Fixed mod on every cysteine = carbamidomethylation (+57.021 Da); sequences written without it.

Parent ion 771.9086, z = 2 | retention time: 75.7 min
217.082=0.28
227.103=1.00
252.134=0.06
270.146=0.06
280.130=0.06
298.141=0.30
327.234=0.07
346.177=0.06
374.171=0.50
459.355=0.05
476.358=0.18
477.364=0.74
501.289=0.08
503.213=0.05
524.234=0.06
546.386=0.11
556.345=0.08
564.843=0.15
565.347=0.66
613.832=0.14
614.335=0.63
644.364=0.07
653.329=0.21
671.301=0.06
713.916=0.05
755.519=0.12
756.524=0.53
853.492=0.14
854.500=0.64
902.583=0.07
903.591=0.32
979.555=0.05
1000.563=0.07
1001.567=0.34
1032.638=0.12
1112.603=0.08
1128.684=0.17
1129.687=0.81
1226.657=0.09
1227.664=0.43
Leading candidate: ESVPEFPLS(+79.97)PPK(+4.03)K(+4.03)
Probability correct: 0.99
Monoisotopic mass: 1541.7982 Da | Share of listed intensity explained: 81% | Source protein: Stathmin (STMN1, P16949) | Position in protein: 30-42 | Taxon: Homo sapiens | Precursor neutral mass: 1541.803 Da | Residues whose order the peaks leave open: E1-S2, P4-E5, P7-L8, P10-K13
Peaks accounted for: b2 at 217.082 | int PE at 227.103 | b3-H2O at 298.141 | int PPK(+4.03) at 327.234 | int PEF at 374.171 | y4-H2O at 459.355 | y4 at 477.364 | y8++ at 501.289 | b5-H2O at 524.234 | y5-H3PO4 at 546.386 | y10-H3PO4++ at 565.347 | y10++ at 614.335 | y5 at 644.364 | b6-H2O at 671.301 | y7-H3PO4 at 756.524 | y7 at 854.500 | y8-H3PO4 at 903.591 | y8 at 1001.567 | y9-H3PO4 at 1032.638 | y9-H2O at 1112.603 | y10-H3PO4 at 1129.687 | y10 at 1227.664

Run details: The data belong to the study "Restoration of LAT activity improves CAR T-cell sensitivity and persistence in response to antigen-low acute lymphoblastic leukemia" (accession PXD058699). Sample organism: Homo sapiens. The study asks why CD22BBz CAR T-cells respond poorly to antigen-low leukemia, using SILAC phosphoproteomics. CD22BBz CAR Jurkat cells were co-incubated for 15 minutes with NALM6 cells expressing wild-type or low CD22. Heavy and light CAR-Jurkat cells were mixed per replicate, with label-flip in two of four replicates. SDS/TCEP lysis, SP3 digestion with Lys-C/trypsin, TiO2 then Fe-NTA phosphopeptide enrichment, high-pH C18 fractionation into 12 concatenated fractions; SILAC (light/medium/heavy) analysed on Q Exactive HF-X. Recorded for this sample: strain: Jurkat (CD22BBz CAR clone) co-incubated with NALM6; material: cells; time: 15 min co-incubation; extract: phosphopeptides (TiO2 and Fe-NTA enrichment); fraction: high pH fraction 11. The proteins were cleaved with trypsin. Fragmentation: HCD; instrument: Q Exactive HF-X.